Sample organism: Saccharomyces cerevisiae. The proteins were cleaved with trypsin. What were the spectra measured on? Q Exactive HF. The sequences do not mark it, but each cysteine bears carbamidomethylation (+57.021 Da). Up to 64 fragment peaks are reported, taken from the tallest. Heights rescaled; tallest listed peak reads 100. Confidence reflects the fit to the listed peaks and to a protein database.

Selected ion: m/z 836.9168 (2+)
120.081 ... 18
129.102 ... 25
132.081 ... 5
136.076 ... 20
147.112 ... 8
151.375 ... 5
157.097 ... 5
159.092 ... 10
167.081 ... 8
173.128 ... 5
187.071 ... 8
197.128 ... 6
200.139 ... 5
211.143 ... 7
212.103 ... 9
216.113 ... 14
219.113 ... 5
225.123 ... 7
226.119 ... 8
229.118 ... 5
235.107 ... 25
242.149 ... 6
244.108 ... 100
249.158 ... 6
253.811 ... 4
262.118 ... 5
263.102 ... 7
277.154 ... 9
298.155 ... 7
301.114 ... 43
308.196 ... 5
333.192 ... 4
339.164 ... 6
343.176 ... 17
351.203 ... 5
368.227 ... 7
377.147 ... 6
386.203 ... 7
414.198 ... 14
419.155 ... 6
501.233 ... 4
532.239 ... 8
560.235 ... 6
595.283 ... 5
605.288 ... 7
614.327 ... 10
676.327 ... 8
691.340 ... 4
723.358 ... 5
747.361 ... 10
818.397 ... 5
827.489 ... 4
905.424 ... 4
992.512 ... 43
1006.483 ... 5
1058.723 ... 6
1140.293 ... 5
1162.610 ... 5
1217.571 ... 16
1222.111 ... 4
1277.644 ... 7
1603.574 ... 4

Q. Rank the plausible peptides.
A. GWVLPNTSAAASQQDK
Probability: 99%

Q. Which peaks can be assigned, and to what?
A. y1-H2O (129.10) | y1 (147.11) | imm(W) (159.09) | a2 (216.11) | b2 (244.11) | b3 (343.18) | y4-NH3 (501.23) | y5 (605.29) | y6 (676.33) | y7 (747.36) | y8 (818.40) | y9 (905.42) | y10 (1006.48) | y12 (1217.57)